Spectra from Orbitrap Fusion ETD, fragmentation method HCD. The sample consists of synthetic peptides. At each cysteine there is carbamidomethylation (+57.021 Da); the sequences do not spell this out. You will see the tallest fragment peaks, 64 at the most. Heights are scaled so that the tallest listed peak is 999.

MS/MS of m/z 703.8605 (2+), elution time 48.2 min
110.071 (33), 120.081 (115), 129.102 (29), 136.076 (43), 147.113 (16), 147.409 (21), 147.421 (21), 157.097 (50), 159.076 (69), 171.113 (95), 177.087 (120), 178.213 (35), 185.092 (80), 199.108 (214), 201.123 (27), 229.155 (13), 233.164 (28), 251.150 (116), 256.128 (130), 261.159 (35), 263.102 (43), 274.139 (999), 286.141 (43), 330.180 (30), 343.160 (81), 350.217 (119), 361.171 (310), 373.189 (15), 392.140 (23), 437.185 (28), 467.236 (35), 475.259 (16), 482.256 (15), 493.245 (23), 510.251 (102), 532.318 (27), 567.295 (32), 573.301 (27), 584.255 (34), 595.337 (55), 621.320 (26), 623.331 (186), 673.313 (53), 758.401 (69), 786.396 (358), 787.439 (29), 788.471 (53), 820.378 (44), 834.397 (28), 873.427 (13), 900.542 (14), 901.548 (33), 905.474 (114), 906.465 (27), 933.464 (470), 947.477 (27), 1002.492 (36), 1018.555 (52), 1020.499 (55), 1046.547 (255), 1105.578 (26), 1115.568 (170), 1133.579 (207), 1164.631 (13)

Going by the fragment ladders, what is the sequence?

The precursor is at m/z 703.8605, its charge is 2+, and its neutral mass is 1405.706 Da.

y series, read from the C-terminus, beginning at water plus a proton (19.018):
y2 177.087: +158.069 = maybe A + S, or G + T; order not shown
y3 274.139: +97.052 = P
y4 361.171: +87.032 = S
y6 621.320: +260.149 = maybe F + L/I; order not shown
End of the y ladder to MH+: 785.39 = a gap (residues unknown)

The b-ion series, read from the N-terminus, with a start of 1.007 (one proton):
b2 251.150: +250.143 = maybe H + L/I; order not shown
b3 350.217: +99.067 = V
b4 510.251: +160.034 = C(+57.02)
b5 623.331: +113.080 = L/I
b6 786.396: +163.065 = Y
b7 933.464: +147.068 = F
b8 1046.547: +113.083 = L/I
b9 1133.579: +87.032 = S
Whole peptide (MH+, less water) minus the last b ion: 255.12 = a gap (residues unknown)

Together the steps give (250.143 Da)VCLYFLSP(158.069 Da), with each open stretch written as its mass. Each L may be isoleucine.

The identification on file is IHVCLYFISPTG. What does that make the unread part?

Gap 250.143 -> IH (250.143)
Gap 158.069 -> TG (158.069)
The peptide's calculated mass is 1405.706 Da.

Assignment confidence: 0.99
Peak labels: y2 (177.087), y3 (274.139), y4 (361.171), y6 (621.320), b2 (251.150), b3 (350.217), b4 (510.251), b5 (623.331), b6 (786.396), b7 (933.464), b7^2 (467.236), b8 (1046.547), b9 (1133.579), b9^2 (567.295), y2-H2O (159.076), y3-H2O (256.128), y4-H2O (343.160), b9-H2O (1115.568), a4 (482.256), a5 (595.337), a6 (758.401), a7 (905.474), a8 (1018.555), a9 (1105.578), int. SP-CO (157.097), int. PT-CO (171.113), int. SP (185.092), int. PT (199.108), int. IS (201.123), int. FI-CO (233.164), int. FI (261.159), int. SPT (286.141), int. VCL (373.189), int. CLY (437.185), int. CLYF (584.255), immonium H (110.071), immonium F (120.081), immonium Y (136.076), a7 M+1 (906.465)